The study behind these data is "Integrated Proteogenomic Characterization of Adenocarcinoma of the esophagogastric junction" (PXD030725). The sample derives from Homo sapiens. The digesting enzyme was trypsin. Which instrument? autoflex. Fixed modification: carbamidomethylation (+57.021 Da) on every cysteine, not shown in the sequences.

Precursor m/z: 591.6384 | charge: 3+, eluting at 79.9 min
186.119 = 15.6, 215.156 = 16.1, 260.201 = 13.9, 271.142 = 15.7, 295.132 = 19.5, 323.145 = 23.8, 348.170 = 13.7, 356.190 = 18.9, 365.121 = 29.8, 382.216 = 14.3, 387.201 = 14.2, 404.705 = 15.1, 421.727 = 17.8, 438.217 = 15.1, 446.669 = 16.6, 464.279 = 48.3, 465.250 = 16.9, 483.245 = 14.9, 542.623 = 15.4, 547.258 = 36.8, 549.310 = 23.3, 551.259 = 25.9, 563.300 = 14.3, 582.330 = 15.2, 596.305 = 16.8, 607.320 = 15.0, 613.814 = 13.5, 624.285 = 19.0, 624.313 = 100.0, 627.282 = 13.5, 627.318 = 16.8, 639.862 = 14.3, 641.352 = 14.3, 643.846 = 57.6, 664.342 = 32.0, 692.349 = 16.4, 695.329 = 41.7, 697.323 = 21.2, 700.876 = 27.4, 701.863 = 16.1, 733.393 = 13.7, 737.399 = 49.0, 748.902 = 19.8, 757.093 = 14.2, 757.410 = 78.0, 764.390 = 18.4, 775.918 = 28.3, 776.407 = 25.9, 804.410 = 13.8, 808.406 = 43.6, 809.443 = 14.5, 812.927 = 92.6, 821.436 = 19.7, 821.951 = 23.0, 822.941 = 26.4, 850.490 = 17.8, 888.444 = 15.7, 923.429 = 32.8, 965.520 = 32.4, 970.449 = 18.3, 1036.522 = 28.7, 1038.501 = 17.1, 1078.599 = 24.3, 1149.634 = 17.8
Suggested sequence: MQINHAIDIICGFLK [secure, 99%]
Formula: C79H129N21O21S2 | Theoretical neutral mass: 1771.9113 Da | Explained intensity: 54% | Backbone bonds with an ion: 12 of 14 | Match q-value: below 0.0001 | Protein's organism: Homo sapiens | Residues the ladder does not order: G12-F13, L14-K15
Marked peaks: 260.201 (y2) | 464.279 (y4) | 624.313 (y5) | 737.399 (y6) | 850.490 (y7) | 965.520 (y8) | 1078.599 (y9) | 1149.634 (y10) | 643.846 (y11^2) | 700.876 (y12^2) | 757.410 (y13^2) | 821.436 (y14^2) | 624.285 (b5) | 695.329 (b6) | 348.170 (b6^2) | 808.406 (b7) | 404.705 (b7^2) | 923.429 (b8) | 1036.522 (b9) | 692.349 (y12-NH3^2) | 748.902 (y13-NH3^2) | 812.927 (y14-NH3^2) | 323.145 (int(NHA)) | 356.190 (int(QIN)) | 387.201 (int(IIC))